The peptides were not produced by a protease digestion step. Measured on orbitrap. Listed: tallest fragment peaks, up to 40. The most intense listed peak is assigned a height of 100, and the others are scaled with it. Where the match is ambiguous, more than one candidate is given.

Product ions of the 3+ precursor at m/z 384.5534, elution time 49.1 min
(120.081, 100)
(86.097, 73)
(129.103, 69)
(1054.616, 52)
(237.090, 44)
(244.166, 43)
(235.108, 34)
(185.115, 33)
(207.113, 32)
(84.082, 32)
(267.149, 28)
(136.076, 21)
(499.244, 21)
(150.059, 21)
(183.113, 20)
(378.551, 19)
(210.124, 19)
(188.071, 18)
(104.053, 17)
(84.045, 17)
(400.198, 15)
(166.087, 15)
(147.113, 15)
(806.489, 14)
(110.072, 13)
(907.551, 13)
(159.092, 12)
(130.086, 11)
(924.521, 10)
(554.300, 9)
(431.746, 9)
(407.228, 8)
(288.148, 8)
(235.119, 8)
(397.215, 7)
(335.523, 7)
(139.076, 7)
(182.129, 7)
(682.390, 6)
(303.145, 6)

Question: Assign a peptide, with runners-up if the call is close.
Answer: QVIEKFYPK (confidence 0.99)

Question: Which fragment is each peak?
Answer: 84.045 imm E-18; 84.082 imm K-17; 86.097 imm L/I; 120.081 imm F; 129.103 y1-18; 130.086 y1-17; 136.076 imm Y; 147.113 y1; 210.124 b2-18; 244.166 y2; 378.551 p-18(3+); 397.215 y6-18(2+); 407.228 y3; 554.300 y4; 682.390 y5; 924.521 y7